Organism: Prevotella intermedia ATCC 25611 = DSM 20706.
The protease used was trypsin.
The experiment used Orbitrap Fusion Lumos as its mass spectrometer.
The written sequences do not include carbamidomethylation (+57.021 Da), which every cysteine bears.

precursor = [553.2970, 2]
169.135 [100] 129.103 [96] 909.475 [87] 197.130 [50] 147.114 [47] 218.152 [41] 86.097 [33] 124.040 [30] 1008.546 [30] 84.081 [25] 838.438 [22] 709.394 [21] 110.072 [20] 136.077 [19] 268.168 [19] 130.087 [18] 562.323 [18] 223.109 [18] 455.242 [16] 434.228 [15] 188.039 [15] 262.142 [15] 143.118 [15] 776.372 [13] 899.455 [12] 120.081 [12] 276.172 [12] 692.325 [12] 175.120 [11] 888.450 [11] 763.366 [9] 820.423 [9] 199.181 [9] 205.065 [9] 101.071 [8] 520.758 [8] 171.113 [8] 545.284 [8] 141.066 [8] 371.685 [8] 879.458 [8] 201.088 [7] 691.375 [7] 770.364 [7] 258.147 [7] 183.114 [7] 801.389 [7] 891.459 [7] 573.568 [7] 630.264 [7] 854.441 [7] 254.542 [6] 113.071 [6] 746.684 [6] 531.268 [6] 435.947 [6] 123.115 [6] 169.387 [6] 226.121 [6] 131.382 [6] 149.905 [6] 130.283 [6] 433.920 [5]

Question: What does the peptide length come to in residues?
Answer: Peptide length = 10 residues.

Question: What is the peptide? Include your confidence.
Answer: PVAEFKTDAK
Confidence: almost certain
Competing matches: -

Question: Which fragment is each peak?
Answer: 147.114 [y1]; 218.152 [y2]; 434.228 [y4]; 562.323 [y5]; 709.394 [y6]; 838.438 [y7]; 909.475 [y8]; 455.242 [y8(2+)]; 1008.546 [y9]; 197.130 [b2]; 268.168 [b3]; 888.450 [b8]; 129.103 [y1-H2O]; 130.087 [y1-NH3]; 820.423 [y7-H2O]; 891.459 [y8-H2O]; 169.135 [a2]; 143.118 [internal VA-CO]; 171.113 [internal VA]; 201.088 [internal AE]; 276.172 [internal FK]; 84.081 [immonium K-NH3]; 120.081 [immonium F]

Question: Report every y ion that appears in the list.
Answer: y1, y2, y4, y5, y6, y7, y8 and y9.

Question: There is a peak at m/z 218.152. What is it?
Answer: You are looking at y2 at m/z 218.152, which corresponds to the last 2 residues (AK), charge 1+.